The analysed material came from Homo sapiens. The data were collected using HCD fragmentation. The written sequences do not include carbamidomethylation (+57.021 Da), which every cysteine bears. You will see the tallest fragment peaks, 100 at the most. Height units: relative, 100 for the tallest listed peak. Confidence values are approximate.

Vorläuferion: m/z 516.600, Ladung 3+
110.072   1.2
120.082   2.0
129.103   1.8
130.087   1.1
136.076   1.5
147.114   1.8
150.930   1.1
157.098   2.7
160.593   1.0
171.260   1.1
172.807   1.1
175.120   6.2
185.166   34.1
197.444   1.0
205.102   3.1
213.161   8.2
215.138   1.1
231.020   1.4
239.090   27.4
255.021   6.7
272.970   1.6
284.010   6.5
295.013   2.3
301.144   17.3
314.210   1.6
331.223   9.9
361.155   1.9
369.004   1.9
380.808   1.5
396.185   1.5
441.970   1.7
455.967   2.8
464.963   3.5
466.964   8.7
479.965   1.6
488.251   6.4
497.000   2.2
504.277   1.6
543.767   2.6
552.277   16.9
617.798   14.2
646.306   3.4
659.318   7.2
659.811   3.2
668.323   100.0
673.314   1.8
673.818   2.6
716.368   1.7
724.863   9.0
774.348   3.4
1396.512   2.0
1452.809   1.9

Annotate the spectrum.
y1	175.120
a2	185.166
b2	213.161
b3	314.210
y2	331.223
internal TMQ	361.155
y6(2+)	396.185
y8(2+)	488.251
y9-NH3(2+)	543.767
y9(2+)	552.277
y10(2+)	617.798
y11-H2O(2+)	659.318
y11-NH3(2+)	659.811
y11(2+)	668.323
y12(2+)	724.863
y6-NH3	774.348

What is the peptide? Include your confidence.
VITMQALSEEDRR
ID confidence: probable

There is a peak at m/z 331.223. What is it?
Peak m/z 331.223 -> y2: the last 2 residues (RR), charge 1+.

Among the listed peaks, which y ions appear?
y1, y2, y6, y8, y9, y10, y11 and y12.